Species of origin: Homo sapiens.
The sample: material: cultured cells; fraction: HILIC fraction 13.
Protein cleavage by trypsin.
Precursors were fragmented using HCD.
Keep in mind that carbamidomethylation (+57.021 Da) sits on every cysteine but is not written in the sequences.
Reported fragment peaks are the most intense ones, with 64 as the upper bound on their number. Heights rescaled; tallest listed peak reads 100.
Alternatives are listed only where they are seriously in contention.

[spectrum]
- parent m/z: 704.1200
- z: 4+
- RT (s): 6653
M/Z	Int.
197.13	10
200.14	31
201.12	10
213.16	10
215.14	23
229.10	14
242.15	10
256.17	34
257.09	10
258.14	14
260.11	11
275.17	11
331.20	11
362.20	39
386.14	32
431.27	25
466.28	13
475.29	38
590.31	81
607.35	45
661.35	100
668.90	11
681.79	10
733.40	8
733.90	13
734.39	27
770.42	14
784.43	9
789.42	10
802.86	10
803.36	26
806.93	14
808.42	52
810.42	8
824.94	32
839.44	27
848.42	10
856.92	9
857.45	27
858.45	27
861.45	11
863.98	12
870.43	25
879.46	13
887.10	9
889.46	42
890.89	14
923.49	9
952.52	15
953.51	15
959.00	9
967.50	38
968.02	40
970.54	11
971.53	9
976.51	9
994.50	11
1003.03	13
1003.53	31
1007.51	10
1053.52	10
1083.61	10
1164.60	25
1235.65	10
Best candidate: ALTAHLYSLLQTQHALGDAFADLSQK selected as M+1, probability 0.90
Modified residues: none; Intensity explained: 61%; Bond coverage: 16 of 25; Taxon: Homo sapiens; Measured neutral mass: 2812.451 Da (M+1 peak); Order not fixed by the main ion series: A1-L6, Q11-H14, L16-G17
What each peak is:
197.13 → LT-H2O internal
201.12 → SL internal
215.14 → LT internal
242.15 → LQ internal
258.14 → y2-NH3
275.17 → y2
362.20 → y3
475.29 → y4
590.31 → y5
607.35 → b6
661.35 → y6
770.42 → b7
789.42 → b14^2+
808.42 → y7
824.94 → b15^2+
839.44 → b8-H2O
856.92 → y16-NH3^2+
857.45 → b8
858.45 → b8 M+1
861.45 → y8-H2O
879.46 → y8
889.46 → b25^3+
952.52 → b9-H2O
959.00 → b18-NH3^2+
967.50 → b18^2+
970.54 → b9
994.50 → y9
1003.03 → b19^2+
1003.53 → b19^2+ M+1
1083.61 → b10
1164.60 → y11